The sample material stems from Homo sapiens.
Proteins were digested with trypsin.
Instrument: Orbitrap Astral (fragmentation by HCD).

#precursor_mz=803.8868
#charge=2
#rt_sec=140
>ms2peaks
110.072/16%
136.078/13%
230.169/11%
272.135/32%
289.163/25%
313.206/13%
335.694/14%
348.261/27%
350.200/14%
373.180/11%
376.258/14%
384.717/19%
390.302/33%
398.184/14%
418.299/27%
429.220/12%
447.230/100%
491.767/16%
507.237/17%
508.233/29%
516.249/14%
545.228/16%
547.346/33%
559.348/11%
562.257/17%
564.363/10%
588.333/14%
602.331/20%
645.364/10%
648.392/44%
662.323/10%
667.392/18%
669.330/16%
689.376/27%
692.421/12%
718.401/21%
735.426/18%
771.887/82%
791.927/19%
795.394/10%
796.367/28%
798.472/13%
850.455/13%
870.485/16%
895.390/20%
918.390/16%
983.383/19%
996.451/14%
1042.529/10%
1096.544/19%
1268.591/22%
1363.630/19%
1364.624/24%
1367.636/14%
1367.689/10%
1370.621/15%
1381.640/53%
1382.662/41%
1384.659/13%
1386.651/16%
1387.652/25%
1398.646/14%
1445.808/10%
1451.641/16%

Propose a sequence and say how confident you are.
(+304.21)-IETSYM(+15.99)DGTNR (0.99)

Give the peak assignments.
y4 = 447.230 | prec-CH4SO^2 = 771.887 | b3 = 648.392 | b2 = 547.346 | a1 = 390.302 | y2-NH3 = 272.135 | b1 = 418.299 | y2 = 289.163 | y8-CH4SO = 895.390 | b4 = 735.426 | y5 = 562.257 | y5-NH3 = 545.228 | imm. Y = 136.078 | y4-H2O = 429.220 | y3-NH3 = 373.180

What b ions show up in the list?
b1, b2, b3 and b4.

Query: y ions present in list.
y2, y4 and y5.

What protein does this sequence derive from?
Nidogen-1 (NID1, P14543), residues 1090 to 1100.

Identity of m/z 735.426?
m/z 735.426, ion b4, the first 4 residues (IETS), charge 1+.